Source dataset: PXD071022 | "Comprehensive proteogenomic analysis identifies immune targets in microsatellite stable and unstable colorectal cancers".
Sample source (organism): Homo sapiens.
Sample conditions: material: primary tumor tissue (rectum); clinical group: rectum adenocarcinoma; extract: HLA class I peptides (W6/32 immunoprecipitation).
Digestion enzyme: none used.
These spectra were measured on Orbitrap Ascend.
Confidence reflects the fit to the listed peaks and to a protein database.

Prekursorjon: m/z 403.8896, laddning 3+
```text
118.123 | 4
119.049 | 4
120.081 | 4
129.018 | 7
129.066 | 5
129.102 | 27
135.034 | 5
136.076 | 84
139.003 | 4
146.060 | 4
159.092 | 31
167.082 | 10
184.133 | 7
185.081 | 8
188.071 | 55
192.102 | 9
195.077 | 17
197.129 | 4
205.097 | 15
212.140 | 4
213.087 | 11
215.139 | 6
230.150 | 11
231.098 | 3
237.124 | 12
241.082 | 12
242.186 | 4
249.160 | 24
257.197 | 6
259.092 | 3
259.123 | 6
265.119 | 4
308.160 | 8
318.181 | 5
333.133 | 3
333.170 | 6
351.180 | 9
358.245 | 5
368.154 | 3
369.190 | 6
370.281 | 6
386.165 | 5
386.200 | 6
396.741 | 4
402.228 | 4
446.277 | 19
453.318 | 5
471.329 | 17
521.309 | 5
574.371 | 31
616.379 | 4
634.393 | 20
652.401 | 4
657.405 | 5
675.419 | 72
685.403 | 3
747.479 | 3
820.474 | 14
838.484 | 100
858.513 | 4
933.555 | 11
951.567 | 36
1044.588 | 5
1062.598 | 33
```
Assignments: 838.484 is y6; 136.076 is immonium Y; 675.419 is y5; 951.567 is y7; 1062.598 is y8-H2O; 574.371 is y4; 159.092 is immonium W; 446.277 is y3; 471.329 is int TKKL; 205.097 is y1; 820.474 is y6-H2O; 237.124 is int YT-CO; 241.082 is b2-H2O; 230.150 is int TK; 933.555 is y7-H2O; 370.281 is int KKL; 257.197 is int KK; 318.181 is y2; 358.245 is int TKK; 521.309 is int YTKK; 657.405 is y5-H2O; 265.119 is int YT; 212.140 is int TK-H2O; 242.186 is int KL; 231.098 is a2; 259.092 is b2
Candidates: {"EELYTKKLW": "99%"}
Molecular formula: C58H88N12O16 | Monoisotopic mass: 1208.6441 Da | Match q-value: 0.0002 | Protein match: 26S proteasome non-ATPase regulatory subunit 13 (PSMD13, Q9UNM6) | Location: 26-34 | Taxon: Homo sapiens | Precursor neutral mass: 1208.647 Da | Order not fixed by the main ion series: none